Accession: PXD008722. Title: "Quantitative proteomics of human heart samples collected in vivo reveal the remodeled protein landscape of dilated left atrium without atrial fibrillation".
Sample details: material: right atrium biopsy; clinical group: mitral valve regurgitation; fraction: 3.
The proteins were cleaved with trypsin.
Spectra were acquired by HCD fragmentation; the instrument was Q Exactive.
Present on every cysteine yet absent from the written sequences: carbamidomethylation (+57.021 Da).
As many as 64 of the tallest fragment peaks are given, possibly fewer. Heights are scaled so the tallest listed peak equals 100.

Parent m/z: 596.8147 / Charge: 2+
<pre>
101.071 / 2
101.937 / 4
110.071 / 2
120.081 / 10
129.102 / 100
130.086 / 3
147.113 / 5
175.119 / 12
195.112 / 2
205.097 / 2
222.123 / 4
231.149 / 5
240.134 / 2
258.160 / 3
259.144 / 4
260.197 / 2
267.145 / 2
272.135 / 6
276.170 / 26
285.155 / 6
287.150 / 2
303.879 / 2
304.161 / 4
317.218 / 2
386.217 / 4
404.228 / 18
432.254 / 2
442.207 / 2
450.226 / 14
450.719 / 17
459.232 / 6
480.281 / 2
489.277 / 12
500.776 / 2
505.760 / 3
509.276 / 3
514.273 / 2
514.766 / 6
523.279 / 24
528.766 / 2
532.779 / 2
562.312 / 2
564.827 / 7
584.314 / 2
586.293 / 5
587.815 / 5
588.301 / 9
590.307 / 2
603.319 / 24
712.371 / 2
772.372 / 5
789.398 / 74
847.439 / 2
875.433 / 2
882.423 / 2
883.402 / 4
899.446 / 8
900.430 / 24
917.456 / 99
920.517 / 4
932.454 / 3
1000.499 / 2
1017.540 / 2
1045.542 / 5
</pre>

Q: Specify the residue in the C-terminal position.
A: Arginine (R).

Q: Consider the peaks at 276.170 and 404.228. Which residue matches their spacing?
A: Here the gap is 128.058, a match for glutamine (Q) with its residue mass of 128.059.

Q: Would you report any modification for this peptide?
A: No, none.

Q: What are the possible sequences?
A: FKQWNGKER (prob. 0.99)

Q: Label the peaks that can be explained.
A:
101.071  Imm-Q
120.081  Imm-F
175.119  y_1
258.160  b_2-H2O
259.144  b_2-NH3
276.170  b_2
304.161  y_2
386.217  b_3-H2O
404.228  b_3
432.254  y_3
450.226  y_7-H2O²⁺
450.719  y_7-NH3²⁺
459.232  y_7²⁺
489.277  y_4
514.273  y_8-H2O²⁺
514.766  y_8-NH3²⁺
523.279  y_8²⁺
562.312  a_4
586.293  y_5-NH3
588.301  precursor-NH3²⁺
590.307  b_4
603.319  y_5
772.372  y_6-NH3
789.398  y_6
899.446  y_7-H2O
900.430  y_7-NH3
917.456  y_7
1000.499  b_8-H2O
1045.542  y_8